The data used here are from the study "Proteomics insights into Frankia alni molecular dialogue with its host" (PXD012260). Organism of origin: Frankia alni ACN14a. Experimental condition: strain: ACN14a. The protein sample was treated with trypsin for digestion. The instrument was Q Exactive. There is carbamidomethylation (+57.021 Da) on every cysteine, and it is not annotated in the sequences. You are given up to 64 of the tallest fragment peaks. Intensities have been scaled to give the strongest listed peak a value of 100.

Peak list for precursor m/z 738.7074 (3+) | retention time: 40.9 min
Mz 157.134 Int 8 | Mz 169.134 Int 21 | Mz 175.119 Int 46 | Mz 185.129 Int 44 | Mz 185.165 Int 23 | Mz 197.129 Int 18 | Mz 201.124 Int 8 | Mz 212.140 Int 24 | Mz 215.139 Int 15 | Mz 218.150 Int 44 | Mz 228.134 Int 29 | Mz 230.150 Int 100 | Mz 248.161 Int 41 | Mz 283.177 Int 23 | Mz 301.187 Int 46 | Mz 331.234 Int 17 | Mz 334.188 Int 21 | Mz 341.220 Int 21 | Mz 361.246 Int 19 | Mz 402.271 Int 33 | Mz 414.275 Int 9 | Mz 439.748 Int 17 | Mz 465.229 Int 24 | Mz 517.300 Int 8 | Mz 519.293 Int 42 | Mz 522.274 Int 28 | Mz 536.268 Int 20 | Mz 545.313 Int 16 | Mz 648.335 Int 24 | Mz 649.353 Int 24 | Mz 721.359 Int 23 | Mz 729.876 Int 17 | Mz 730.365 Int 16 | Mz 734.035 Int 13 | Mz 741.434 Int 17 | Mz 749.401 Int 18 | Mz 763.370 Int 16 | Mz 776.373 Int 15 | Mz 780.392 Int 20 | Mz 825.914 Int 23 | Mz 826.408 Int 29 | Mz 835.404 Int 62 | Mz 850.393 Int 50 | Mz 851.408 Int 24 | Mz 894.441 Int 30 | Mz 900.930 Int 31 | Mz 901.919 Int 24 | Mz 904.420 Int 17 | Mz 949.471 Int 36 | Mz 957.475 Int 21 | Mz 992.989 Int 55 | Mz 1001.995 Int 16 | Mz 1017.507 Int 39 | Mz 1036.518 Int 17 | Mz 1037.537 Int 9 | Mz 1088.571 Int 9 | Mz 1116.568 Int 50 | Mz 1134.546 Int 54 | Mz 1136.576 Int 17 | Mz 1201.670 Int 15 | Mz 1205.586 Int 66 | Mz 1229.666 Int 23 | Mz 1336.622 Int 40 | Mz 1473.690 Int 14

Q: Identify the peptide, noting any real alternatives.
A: TKAIMPVHMAGQVSDMDALAK (very strong, 99%)

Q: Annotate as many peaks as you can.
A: 230.150 is b2, 1205.586 is y12, 835.404 is y16²⁺, 992.989 is y19²⁺, 1134.546 is y11, 850.393 is y8, 301.187 is b3, 185.129 is int(AI), 218.150 is y2, 1336.622 is y13, 949.471 is y9, 402.271 is y4, 900.930 is y17²⁺, 826.408 is y16-H2O²⁺, 228.134 is int(QV), 465.229 is int(MPVH), 648.335 is y6, 212.140 is b2-H2O, 283.177 is b3-H2O, 169.134 is int(PV-CO), 957.475 is y18²⁺, 334.188 is int(PVH), 536.268 is int(PVHMA), 197.129 is int(PV), 741.434 is b7, 331.234 is y3, 439.748 is b8²⁺, 763.370 is y7, 545.313 is b5, 1473.690 is y14, 414.275 is b4, 157.134 is int(AI-CO), 517.300 is y5, 201.124 is y2-NH3
Probably mixed in: FRDELEGGLVITK (2+), giving 248.161 is y2, 361.246 is y3, 904.420 is b8, 1017.507 is b9, 1116.568 is b10